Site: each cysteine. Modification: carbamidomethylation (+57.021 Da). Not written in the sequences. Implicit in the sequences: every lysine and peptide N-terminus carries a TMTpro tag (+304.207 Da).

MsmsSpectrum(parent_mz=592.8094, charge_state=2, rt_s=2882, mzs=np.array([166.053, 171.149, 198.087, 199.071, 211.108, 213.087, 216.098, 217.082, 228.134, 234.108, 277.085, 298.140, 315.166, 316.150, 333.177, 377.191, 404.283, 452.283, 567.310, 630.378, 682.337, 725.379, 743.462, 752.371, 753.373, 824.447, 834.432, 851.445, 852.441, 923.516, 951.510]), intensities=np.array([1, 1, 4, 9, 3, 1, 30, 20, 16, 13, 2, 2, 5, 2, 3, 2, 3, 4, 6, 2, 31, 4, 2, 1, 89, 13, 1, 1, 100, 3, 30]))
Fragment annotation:
* 234.108 = y2 +QS
* 333.177 = y3 +V
* 452.283 = b1 +F
* 567.310 = b2 +D
* 682.337 = b3 +D
* 753.373 = b4 +A
* 852.441 = b5 +V
* 951.510 = b6 +V
* 216.098 = y2-H2O
* 217.082 = y2-NH3
* 315.166 = y3-H2O
* 316.150 = y3-NH3
* 834.432 = b5-H2O
* 725.379 = a4
* 824.447 = a5
* 923.516 = a6
* 228.134 = internal VQ
Shortlist:
#1 FDDAVVQS (99%)
Modified residues: only the fixed ones
Theoretical neutral mass: 1183.6046 Da
Mass error: -0.3 ppm
Matched intensity: 91%
Cleavages seen: 6 of 7
Source protein: Heat shock cognate 71 kDa protein (Hspa8, P63017)
Protein positions: 78-85
Species: Mus musculus
Measured neutral mass: 1183.604 Da
Specificity: one end was not made by the enzyme

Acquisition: Sample source (organism): Mus musculus. Experimental condition: extract: streptavidin-enriched biotinylated proteins; fraction: fraction 2. The sample was digested using trypsin. Precursor fragmentation: HCD.